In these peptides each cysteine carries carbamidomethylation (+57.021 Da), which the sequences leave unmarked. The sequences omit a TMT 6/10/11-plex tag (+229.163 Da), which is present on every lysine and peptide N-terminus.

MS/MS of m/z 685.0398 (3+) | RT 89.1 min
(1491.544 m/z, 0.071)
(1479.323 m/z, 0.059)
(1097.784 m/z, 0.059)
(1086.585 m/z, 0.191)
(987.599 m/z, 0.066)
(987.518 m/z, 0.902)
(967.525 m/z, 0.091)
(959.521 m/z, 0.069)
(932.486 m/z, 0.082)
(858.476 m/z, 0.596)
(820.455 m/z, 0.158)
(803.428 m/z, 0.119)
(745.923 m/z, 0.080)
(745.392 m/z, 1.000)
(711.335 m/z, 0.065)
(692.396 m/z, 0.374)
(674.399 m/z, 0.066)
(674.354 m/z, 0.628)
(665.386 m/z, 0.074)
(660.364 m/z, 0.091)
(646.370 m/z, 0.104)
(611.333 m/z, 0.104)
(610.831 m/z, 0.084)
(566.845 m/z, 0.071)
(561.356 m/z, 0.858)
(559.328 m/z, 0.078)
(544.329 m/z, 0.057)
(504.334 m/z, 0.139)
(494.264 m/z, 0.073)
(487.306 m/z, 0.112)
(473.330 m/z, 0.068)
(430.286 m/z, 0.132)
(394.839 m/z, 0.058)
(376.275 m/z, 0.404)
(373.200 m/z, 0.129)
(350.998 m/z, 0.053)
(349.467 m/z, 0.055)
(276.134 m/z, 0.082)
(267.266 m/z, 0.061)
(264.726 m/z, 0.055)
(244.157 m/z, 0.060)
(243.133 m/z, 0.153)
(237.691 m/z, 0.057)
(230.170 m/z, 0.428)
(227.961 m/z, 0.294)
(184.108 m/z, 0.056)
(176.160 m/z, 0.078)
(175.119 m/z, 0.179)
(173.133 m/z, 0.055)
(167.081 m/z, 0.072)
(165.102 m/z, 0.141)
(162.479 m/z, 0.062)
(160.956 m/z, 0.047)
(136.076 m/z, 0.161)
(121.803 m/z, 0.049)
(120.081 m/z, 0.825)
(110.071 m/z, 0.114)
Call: TVEDALEVFQMGQK [confident]
Molecular formula: C85[13C]8H151N19[15N]2O28S; Error: +0.4 ppm; Intensity explained: 71%; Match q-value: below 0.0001; Order taken from the database: T1-V2
Peak assignments:
120.081,immonium F
230.170,intact tag
243.133,int. LE
244.157,y(2)-17^2
276.134,int. FQ
376.275,y(1)
430.286,b(2)
487.306,y(2)-17
504.334,y(2)
544.329,y(3)-17
559.328,b(3)
561.356,y(3)
674.354,b(4)
692.396,y(4)
745.392,b(5)
803.428,y(5)-17
820.455,y(5)
858.476,b(6)
959.521,a(7)
967.525,y(6)
987.518,b(7)
1086.585,b(8)

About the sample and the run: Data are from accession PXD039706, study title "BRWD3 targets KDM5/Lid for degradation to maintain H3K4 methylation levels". Sample organism: Drosophila melanogaster. Recorded for this sample: material: embryos; time: 18-24 h after egg laying; extract: anti-HA immunoprecipitation; mixed conditions: BRWD3-HA IP and Oregon-R control IP, 3 replicates each. Protease for the digest: trypsin. Instrument = Orbitrap Fusion; fragmentation = HCD.